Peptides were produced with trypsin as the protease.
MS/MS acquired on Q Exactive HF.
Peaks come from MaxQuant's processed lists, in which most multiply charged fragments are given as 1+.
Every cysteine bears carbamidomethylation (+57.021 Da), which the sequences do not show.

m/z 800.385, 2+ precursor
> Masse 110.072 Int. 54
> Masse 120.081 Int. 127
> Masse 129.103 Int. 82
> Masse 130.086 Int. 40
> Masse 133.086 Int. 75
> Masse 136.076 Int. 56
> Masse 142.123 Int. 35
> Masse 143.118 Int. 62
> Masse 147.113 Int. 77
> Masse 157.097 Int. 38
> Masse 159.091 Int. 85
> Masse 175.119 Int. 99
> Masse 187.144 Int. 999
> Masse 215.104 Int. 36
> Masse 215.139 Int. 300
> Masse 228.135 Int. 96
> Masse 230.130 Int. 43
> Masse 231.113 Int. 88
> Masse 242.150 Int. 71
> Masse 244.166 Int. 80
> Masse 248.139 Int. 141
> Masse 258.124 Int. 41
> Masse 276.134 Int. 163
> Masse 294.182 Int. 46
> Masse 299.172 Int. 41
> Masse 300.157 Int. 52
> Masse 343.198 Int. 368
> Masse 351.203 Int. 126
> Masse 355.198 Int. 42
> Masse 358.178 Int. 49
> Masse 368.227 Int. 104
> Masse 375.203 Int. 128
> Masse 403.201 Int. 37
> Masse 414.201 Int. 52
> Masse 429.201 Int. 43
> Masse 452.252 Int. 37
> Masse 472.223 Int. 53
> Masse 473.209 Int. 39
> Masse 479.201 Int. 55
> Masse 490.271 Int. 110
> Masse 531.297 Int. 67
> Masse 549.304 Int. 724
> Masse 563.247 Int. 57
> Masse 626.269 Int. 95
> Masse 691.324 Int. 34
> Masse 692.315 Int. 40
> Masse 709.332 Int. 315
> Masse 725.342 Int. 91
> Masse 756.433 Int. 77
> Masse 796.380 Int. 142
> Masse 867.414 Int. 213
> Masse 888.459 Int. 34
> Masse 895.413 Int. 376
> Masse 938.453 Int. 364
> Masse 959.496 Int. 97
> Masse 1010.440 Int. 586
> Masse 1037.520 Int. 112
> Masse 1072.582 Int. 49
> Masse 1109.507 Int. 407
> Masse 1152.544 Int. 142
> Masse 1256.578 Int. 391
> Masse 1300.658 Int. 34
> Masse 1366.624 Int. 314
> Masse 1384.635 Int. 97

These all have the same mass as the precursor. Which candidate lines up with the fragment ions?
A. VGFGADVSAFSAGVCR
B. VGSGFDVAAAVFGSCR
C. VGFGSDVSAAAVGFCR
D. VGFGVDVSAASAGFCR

Option B: VGSGFDVAAAVFGSCR. The b and y ion matches total 5 for A, 11 for B, 7 for C and 2 for D.

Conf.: confident, 99%
Matched peaks: 938.453 = y9, 867.414 = y8, 796.380 = y7, 1152.544 = y11, 120.081 = imm(F), 1037.520 = y10, 175.119 = y1, 626.269 = y5, 725.342 = y6, 129.103 = a2, 563.247 = b6, 479.201 = y4, 157.097 = b2
Probable second peptide in the scan: TIQFVDWCPTGFK, charge 2, m/z 799.89; its peaks: 147.113 = y1, 215.139 = b2, 294.182 = y2, 343.198 = b3, 351.203 = y3, 452.252 = y4, 549.304 = y5, 709.332 = y6, 895.413 = y7, 1010.440 = y8, 1109.507 = y9, 1256.578 = y10, 1384.635 = y11